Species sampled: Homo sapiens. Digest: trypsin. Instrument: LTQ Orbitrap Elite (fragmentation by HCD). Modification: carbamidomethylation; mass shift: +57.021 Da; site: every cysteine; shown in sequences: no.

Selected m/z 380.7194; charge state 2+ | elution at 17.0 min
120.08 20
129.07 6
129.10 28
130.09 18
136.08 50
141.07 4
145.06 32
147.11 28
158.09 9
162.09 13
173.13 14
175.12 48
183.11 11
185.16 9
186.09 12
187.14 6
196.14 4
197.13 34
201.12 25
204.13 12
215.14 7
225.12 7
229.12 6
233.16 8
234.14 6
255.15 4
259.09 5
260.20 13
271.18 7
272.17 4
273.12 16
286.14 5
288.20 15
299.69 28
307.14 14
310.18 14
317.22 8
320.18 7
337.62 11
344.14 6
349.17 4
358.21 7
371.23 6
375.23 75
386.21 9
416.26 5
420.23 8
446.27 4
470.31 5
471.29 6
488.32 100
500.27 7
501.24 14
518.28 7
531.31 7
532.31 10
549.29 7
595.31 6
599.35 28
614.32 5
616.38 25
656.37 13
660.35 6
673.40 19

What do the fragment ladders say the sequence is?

Precursor m/z 380.7194 at 2+ works out to 759.424 Da neutral mass.

Reading the y ions from the C-terminus, with water plus a proton (19.018) as the start:
y1 175.12: +156.10 = R
y2 288.20: +113.08 = L/I
y3 375.23: +87.03 = S
y4 488.32: +113.09 = L/I
y5 616.38: +128.06 = Q
y6 673.40: +57.02 = G
Final y -> MH+: 87.03 = S

b fragments, read from the N-terminus, starting with one proton (1.007):
b2 145.06: +144.05 = possibly G + S
b3 273.12: +128.06 = Q

The matched sequence, SGQLSLR, has a theoretical mass of 759.424 Da. The steps do not tell L from I, so the letters chosen there are not shown by the ladders.

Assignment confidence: near certain
Matched peaks: y1 175.12; y2 288.20; y3 375.23; y4 488.32; y5 616.38; y6 673.40; b2 145.06; b3 273.12; y1-NH3 158.09; y2-NH3 271.18; y3-NH3 358.21; y4-H2O 470.31; y4-NH3 471.29; y5-NH3 599.35; y5-H2O 2+ 299.69; y6-NH3 656.37; internal LS-CO 173.13; internal LS-H2O 183.11; internal GQ 186.09; internal LS 201.12